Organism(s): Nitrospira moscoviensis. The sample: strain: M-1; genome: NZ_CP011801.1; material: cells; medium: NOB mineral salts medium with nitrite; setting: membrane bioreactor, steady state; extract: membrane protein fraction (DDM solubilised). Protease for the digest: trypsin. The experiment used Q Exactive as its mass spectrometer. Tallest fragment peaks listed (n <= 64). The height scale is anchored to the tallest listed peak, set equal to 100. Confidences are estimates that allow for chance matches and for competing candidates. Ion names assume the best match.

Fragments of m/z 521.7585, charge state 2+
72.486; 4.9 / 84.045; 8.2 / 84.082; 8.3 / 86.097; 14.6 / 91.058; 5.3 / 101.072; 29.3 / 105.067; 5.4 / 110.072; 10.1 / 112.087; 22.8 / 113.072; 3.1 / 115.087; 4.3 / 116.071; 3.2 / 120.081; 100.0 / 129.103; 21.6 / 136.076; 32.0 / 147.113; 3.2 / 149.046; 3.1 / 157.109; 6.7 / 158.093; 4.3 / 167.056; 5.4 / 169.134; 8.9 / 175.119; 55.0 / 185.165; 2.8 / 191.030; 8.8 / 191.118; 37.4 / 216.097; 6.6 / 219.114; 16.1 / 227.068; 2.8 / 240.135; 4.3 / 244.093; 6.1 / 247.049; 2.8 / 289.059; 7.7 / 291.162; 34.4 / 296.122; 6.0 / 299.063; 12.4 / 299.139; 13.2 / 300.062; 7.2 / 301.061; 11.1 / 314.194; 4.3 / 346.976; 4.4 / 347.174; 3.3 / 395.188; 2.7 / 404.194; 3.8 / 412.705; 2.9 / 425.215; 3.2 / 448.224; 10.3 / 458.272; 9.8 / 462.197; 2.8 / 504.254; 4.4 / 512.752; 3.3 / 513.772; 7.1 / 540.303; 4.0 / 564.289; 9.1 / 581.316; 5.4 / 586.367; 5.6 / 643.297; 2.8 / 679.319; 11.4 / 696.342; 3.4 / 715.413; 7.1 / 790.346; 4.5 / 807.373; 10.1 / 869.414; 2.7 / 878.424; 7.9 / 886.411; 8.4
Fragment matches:
mz,ion
120.081,Imm-F
175.119,y1
191.118,a2
291.162,y4++
136.076,Imm-Y
101.072,Imm-Q
112.087,Imm-R-NH3
219.114,b2
679.319,y5-NH3
448.224,y7++
807.373,y6-NH3
564.289,y4-NH3
84.045,Imm-Q-NH3
157.109,y1-H2O
216.097,internal QD-CO
244.093,internal QD
581.316,y4
158.093,y1-NH3
314.194,y2-NH3
404.194,y6-NH3++
696.342,y5
512.752,precursor-H2O++
347.174,b3
412.705,y6++
462.197,b4
Possible sequences:
#1 FAQDSYRR: almost certain, 99%
Monoisotopic mass: 1041.4992 Da | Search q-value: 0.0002 | From protein: Pyruvate, phosphate dikinase (ppdK, A0A0K2GF53) | Location: 133-140 | Neutral mass: 1041.502 Da